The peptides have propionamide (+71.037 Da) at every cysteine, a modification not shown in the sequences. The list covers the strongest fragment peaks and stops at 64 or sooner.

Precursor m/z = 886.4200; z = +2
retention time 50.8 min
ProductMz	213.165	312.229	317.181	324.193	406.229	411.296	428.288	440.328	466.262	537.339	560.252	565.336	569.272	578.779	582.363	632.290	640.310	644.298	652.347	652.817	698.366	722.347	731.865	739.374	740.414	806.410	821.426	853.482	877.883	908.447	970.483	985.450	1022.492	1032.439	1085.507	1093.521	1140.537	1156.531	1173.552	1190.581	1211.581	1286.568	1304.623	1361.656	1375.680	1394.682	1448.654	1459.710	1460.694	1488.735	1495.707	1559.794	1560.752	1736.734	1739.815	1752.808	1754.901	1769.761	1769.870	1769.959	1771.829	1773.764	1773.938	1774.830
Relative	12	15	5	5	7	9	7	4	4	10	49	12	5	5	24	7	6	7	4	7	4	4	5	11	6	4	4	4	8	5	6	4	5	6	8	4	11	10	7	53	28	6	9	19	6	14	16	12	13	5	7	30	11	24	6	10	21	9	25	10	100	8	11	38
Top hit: (pyro)-QLVYEADGCSPHGTLK
Assignment confidence: very likely
Modified residues: cyclisation to pyroglutamate on the N-terminus; Molecular formula: C77H118N20O26S; Monoisotopic mass: 1770.8247 Da; Precursor error: +0.4 ppm; Bond coverage: 4 of 15; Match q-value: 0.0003; Protein's organism: Homo sapiens
Peak assignments:
y9 970.48
y10 1085.51
y11++ 578.78
y13 1448.65
b3 324.19
precursor 1771.83
Further peaks fit a co-eluting peptide: VIVVGNPANTNCLTASK, 2+, precursor 886.47. Ions: b3 312.23, y4 406.23, b4 411.30, b6 582.36, y9 1022.49, y11 1190.58, y13 1361.66, y15 1559.79

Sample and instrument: The sample was sourced from Homo sapiens. The sample: material: cerebral cortex; clinical group: chronic traumatic encephalopathy; extract: sarkosyl-insoluble fraction. Protein digestion was performed with trypsin. Spectra from timsTOF Pro.